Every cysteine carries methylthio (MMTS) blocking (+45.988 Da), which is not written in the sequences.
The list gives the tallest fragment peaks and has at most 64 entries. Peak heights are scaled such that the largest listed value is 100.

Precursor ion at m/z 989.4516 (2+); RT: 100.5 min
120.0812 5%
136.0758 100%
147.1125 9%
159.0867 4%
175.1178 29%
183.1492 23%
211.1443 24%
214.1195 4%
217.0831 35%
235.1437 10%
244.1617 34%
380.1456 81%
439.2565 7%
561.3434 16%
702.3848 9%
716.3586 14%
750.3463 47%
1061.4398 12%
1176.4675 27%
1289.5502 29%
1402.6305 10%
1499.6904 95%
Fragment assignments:
| m/z | ion |
|---|---|
| 136.0758 | immonium Y |
| 147.1125 | y1 |
| 183.1492 | internal PL-CO |
| 211.1443 | internal PL |
| 217.0831 | b2 |
| 380.1456 | b3 |
| 439.2565 | internal PLLD |
| 716.3586 | y7 |
| 750.3463 | y14++ |
| 1061.4398 | y10 |
| 1176.4675 | y11 |
| 1289.5502 | y12 |
| 1402.6305 | y13 |
| 1499.6904 | y14 |
Top hit: TDYVPLLDDDDAGSQEPK
Confidence in the match: confident, 99%
Other candidates: -
PTMs: none
Molecular formula: C84H128N20O35
Theoretical neutral mass: 1976.8851 Da
Bond coverage: 9 of 17
From protein: Microtubule-associated protein (MAP4, A0A8V1A3F3)

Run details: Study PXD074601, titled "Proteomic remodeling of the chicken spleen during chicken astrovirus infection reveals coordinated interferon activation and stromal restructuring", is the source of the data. Organism(s): Gallus gallus. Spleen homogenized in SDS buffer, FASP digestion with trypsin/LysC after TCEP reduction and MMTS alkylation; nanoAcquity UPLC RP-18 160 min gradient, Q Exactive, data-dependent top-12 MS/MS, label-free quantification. Conditions of this sample: strain: specific-pathogen-free White Leghorn; material: spleen; time: 4 days post-infection. The proteins had been digested by trypsin. The spectra were recorded on Q Exactive.